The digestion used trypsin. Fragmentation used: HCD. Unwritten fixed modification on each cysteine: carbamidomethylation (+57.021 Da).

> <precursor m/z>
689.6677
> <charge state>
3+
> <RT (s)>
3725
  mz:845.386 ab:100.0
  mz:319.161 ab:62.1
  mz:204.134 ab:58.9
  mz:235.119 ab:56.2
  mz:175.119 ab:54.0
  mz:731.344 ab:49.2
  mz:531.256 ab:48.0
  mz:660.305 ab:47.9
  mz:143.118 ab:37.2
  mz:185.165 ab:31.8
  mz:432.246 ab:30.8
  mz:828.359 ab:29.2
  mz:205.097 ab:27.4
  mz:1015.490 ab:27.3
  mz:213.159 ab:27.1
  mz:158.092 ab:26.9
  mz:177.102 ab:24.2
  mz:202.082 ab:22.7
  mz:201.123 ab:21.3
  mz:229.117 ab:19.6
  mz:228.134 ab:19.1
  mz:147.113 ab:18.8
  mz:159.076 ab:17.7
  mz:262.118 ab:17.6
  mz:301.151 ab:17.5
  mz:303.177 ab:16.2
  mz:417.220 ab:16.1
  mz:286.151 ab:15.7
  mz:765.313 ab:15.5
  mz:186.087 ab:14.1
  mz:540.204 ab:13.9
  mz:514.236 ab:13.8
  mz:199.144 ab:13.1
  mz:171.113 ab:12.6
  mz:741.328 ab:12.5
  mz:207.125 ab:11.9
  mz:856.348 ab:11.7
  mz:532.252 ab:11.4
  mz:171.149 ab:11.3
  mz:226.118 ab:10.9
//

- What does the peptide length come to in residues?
  It contains 19 residues.

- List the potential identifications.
  1. ASSNLDLFGFGINAENNQR (very strong, 99%)

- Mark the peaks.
  175.119 y(1); 303.177 y(2); 417.220 y(3); 660.305 y(5); 731.344 y(6); 845.386 y(7); 1015.490 y(9); 159.076 b(2); 158.092 y(1)-17; 286.151 y(2)-17; 514.236 y(4)-17; 828.359 y(7)-17; 143.118 internal GI-28; 171.113 internal GI; 177.102 internal FG-28; 186.087 internal NA; 201.123 internal LD-28; 202.082 internal SN; 205.097 internal FG; 228.134 internal NL; 229.117 internal LD; 262.118 internal GFG

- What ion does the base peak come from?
  Peak at m/z 845.386, assigned y(7): the last 7 residues (NAENNQR), charge 1+.